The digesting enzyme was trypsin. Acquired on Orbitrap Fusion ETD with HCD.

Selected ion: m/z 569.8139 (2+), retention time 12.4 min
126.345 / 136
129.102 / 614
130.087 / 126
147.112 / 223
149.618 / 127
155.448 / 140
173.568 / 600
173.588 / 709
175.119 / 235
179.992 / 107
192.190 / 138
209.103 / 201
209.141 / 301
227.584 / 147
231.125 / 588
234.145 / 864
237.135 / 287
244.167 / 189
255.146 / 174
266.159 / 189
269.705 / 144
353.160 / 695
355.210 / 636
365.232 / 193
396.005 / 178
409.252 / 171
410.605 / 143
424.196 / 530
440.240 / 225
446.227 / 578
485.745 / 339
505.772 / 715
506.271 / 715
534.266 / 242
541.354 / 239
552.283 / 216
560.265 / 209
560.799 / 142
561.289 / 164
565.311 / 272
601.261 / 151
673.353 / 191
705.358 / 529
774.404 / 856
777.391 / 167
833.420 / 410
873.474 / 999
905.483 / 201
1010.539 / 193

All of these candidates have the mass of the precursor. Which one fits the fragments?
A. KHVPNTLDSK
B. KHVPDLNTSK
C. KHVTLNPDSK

Choice C, KHVTLNPDSK. b and y ion matches: 9 for A, 9 for B and 12 for C.

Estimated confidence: 0.99
Ion assignments: 873.47 y8 | 234.15 y2 | 774.40 y7 | 505.77 y9++ | 506.27 y9++ 13C | 129.10 y1-H2O | 446.23 y4 | 147.11 y1 | 560.27 y5 | 905.48 b8 | 365.23 b3 | 1010.54 y9 | 673.35 y6 | 266.16 b2 | 560.80 precursor-H2O++ | 130.09 y1-NH3